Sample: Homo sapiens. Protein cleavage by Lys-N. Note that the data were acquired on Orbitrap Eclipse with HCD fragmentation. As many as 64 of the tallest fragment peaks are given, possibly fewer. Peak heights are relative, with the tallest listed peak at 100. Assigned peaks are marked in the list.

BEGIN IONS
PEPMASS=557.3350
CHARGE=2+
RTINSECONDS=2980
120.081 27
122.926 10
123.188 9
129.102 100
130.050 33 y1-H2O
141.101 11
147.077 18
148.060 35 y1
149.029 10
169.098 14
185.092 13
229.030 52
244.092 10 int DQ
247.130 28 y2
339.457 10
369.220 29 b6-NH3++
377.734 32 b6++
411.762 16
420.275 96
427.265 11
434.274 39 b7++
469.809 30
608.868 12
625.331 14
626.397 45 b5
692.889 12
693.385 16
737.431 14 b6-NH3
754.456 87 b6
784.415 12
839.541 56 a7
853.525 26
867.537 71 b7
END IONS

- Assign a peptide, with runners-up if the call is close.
  #1 KRLLDQIVE 99%

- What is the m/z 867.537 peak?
  The ion b7 accounts for m/z 867.537: the first 7 residues (KRLLDQI), charge 1+.

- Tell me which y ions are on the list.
  y1 and y2.

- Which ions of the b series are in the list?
  b5, b6 and b7.